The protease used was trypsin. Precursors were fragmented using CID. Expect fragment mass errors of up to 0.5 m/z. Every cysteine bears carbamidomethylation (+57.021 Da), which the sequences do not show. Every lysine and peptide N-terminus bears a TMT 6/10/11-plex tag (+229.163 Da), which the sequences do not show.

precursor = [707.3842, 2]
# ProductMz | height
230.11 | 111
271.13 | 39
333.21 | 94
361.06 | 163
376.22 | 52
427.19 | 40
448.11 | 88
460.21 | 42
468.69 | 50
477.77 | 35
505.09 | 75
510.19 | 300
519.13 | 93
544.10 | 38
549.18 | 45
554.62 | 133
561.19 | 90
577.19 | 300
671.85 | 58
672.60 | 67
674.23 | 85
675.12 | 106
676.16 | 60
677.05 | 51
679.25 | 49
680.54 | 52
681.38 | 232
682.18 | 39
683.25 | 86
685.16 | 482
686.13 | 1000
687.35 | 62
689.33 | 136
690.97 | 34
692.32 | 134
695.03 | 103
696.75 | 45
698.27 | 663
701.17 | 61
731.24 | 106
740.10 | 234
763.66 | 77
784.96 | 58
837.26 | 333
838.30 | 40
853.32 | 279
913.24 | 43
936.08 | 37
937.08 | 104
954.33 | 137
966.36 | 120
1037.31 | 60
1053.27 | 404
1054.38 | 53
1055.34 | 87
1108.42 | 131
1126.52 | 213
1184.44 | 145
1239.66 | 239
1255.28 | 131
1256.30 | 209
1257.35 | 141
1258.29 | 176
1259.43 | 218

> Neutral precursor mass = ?
Multiplying (m/z − 1.00728) by 2 gives a neutral mass of 1412.754 Da.

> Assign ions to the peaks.
460.21,y4
561.19,y5 +T
674.23,y6 +I
837.26,y7 +Y
966.36,y8 +E
1053.27,y9 +S
361.06,b1 +M
448.11,b2 +S
577.19,b3 +E
740.10,b4 +Y
853.32,b5 +I
954.33,b6 +T
1055.34,b7 +T
1126.52,b8 +A
1239.66,b9 +L
271.13,y2-17
544.10,y5-17
1037.31,b7-18
1108.42,b8-18
333.21,a1
549.18,a3
698.27,parent-18^2
838.30,y7 M+1
1054.38,y9 M+1

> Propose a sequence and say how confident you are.
- MSEYITTALR - 0.99

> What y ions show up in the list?
y4, y5, y6, y7, y8 and y9.

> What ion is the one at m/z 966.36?
That's y8 at m/z 966.36, in other words the last 8 residues (EYITTALR), charge 1+.

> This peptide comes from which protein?
RUN domain-containing protein 3A (Rundc3a, O08576), residues 138 to 147.

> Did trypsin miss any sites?
None present.